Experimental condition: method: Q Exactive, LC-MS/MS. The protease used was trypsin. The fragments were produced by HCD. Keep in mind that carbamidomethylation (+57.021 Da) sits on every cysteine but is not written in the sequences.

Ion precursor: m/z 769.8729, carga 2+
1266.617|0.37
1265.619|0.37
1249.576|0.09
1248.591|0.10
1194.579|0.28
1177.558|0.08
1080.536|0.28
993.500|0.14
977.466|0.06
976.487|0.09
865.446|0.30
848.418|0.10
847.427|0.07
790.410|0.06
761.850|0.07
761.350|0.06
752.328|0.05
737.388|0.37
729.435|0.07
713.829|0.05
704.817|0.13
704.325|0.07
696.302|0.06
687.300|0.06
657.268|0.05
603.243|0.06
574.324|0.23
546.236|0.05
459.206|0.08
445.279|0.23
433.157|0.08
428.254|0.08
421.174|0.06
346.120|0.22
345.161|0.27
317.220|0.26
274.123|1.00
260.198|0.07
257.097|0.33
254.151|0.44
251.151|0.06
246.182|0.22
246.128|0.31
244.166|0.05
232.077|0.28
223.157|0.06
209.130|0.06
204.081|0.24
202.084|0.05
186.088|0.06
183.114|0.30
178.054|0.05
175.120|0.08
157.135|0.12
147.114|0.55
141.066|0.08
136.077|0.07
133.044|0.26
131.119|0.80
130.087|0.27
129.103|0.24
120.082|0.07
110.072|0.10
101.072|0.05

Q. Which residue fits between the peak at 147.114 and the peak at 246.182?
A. The difference is 99.068, which corresponds to valine (V), residue mass 99.068.

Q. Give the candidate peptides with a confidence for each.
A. ICANSQQYQ[+0.9840]QAVK
How sure: 0.95
Alternatives: nothing close

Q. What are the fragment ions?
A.
* 101.072 = Imm-Q
* 129.103 = y1-H2O
* 130.087 = y1-NH3
* 133.044 = Imm-C(cam)
* 136.077 = Imm-Y
* 147.114 = y1
* 186.088 = internal-AN
* 202.084 = internal-NS
* 204.081 = internal-CA-CO
* 232.077 = internal-CA
* 246.128 = a2
* 246.182 = y2
* 274.123 = b2
* 317.220 = y3
* 345.161 = b3
* 346.120 = internal-CAN
* 421.174 = internal-QYQ[+0.9840]
* 428.254 = y4-NH3
* 445.279 = y4
* 459.206 = b4
* 546.236 = b5
* 574.324 = y5
* 657.268 = b6-NH3
* 704.325 = y12-H2O(2+)
* 704.817 = y12-NH3(2+)
* 737.388 = y6
* 848.418 = y7-NH3
* 865.446 = y7
* 976.487 = y8-NH3
* 993.500 = y8
* 1080.536 = y9
* 1177.558 = y10-NH3
* 1194.579 = y10
* 1248.591 = y11-NH3
* 1265.619 = y11
* 1266.617 = y11+i

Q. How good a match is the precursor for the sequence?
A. A theoretical m/z of 769.8670 puts the error at +7.6 ppm.

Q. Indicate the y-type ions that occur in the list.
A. y1, y2, y3, y4, y5, y6, y7, y8, y9, y10 and y11.